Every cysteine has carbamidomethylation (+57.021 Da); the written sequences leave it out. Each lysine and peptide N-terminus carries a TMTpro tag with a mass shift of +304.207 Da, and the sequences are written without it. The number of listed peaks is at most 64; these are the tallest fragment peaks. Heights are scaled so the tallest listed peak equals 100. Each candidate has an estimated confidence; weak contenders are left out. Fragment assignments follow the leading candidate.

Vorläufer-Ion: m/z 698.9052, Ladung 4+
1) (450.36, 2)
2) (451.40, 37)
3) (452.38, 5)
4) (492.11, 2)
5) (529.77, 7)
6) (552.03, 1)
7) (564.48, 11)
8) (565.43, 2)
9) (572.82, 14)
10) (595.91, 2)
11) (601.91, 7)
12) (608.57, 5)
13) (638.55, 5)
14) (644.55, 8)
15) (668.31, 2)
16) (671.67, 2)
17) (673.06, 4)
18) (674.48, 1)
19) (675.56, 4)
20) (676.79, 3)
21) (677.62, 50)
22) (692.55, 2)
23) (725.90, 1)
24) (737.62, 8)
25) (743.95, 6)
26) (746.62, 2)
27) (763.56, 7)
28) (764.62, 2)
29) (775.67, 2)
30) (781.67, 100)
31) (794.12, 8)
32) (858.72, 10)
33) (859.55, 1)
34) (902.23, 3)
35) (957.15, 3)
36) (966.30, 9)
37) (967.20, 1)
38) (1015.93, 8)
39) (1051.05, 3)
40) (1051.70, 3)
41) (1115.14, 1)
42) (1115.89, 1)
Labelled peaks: 451.40 is y1 +K, 564.48 is y2 +L, 763.56 is y4 +AQ, 608.57 is b5++, 673.06 is b6++ +E, 737.62 is b7++ +E, 794.12 is b8++ +L, 858.72 is b9++ +E, 902.23 is b10++ +S, 966.30 is b11++ +Q, 1015.93 is b12++ +V, 1051.05 is b13++ +A, 675.56 is y3-NH3, 957.15 is b11-H2O++, 452.38 is y1 iso1, 565.43 is y2 iso1, 764.62 is y4 iso1
Sequence: SDKYIEELESQVAQLK
Reliability: high, 99%
Mods: only the fixed ones
Molecular formula: C106[13C]21H209N23[15N]6O39
Explained intensity: 36%
Backbone bonds with an ion: 11 of 15
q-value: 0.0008

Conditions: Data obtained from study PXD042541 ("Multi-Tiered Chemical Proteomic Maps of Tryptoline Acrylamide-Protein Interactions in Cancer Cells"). The sample analysed here came from Homo sapiens. The sample: strain: Ramos; material: cells. The sample was digested using trypsin. Fragmentation = CID. Fragment tolerance: 0.5 m/z.